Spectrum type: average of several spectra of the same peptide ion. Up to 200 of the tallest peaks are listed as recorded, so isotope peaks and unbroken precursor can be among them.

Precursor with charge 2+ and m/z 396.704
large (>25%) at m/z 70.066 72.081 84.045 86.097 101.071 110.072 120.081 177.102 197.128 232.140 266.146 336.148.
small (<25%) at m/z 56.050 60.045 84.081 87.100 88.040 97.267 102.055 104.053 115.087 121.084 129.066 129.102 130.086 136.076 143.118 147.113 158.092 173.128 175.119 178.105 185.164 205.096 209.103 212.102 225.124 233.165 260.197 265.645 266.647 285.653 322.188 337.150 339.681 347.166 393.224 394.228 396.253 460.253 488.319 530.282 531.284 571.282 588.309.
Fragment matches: {"86.097": "immonium L/I", "177.102": "a2", "120.081": "immonium F", "232.140": "y2", "101.071": "immonium Q", "84.045": "immonium Q-NH3", "285.653": "y5-H2O^2+", "175.119": "y1", "205.096": "b2", "347.166": "y3", "460.253": "y4", "588.309": "y5", "121.084": "immonium F M+1", "158.092": "y1-NH3", "571.282": "y5-NH3", "88.040": "immonium D", "178.105": "a2 M+1", "87.100": "immonium L/I M+1"}
Best candidate: GFQLDGR
Confidence in the match: confident
Close rivals: none
Modifications: none | Molecular formula: C34H53N11O11 | Calculated monoisotopic mass: 791.3926 Da | Matched intensity: 51% | Source protein: Intermembrane phospholipid transporter YhdP (yhdP, P46474) | Taxon: Escherichia coli

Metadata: The sample under study is from Escherichia coli. The experiment used HCD for fragmentation.